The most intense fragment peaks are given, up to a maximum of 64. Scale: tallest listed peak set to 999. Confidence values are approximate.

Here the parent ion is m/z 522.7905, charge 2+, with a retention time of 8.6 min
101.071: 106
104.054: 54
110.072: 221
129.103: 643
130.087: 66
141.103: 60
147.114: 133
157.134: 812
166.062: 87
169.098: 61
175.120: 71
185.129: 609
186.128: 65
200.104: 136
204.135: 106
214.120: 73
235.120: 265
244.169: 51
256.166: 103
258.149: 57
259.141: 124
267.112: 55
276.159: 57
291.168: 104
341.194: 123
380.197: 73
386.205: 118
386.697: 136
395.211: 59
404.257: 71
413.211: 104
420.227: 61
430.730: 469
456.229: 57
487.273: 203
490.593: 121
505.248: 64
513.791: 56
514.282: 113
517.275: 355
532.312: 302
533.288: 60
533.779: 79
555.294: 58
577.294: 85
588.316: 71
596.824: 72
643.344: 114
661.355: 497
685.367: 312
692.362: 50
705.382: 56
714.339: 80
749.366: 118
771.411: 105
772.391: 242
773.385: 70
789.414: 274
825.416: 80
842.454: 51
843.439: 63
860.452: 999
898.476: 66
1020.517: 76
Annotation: {"147.114": "y1", "276.159": "y2", "404.257": "y3", "532.312": "y5", "661.355": "y6", "789.414": "y7", "395.211": "y7(2+)", "860.452": "y8", "430.730": "y8(2+)", "487.273": "y9(2+)", "185.129": "b2", "256.166": "b3", "898.476": "b9", "129.103": "y1-18", "130.087": "y1-17", "258.149": "y2-18", "643.344": "y6-18", "771.411": "y7-18", "772.391": "y7-17", "386.205": "y7-18(2+)", "386.697": "y7-17(2+)", "157.134": "a2", "513.791": "prec-18(2+)", "514.282": "prec-17(2+)", "200.104": "AQ internal", "101.071": "imm(Q)"}
Assignment: ALAQEGAKEK [0.99]
PTMs: none
Molecular formula: C44H77N13O16
Monoisotopic mass: 1043.5611 Da
Intensity explained: 64%
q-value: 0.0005
Source protein: Desulfoferrodoxin (DEACI_0924, A0A8S0WEM5)
Observed mass: 1043.566 Da
Cleavage: one end was not made by the enzyme
Stretches of unproven order: G6-A7

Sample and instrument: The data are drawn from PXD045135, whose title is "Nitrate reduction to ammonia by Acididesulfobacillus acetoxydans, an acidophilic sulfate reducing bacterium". Material from Acididesulfobacillus acetoxydans was analysed. Recorded for this sample: strain: DSM 29876; material: cells; medium: anoxic basal medium with glycerol and yeast extract; time: mid-exponential phase; treatment: sulfate as electron acceptor (20 mM sulfate). The proteins underwent trypsin digestion. Fragmentation was carried out by HCD, with Orbitrap Exploris 480 as the instrument.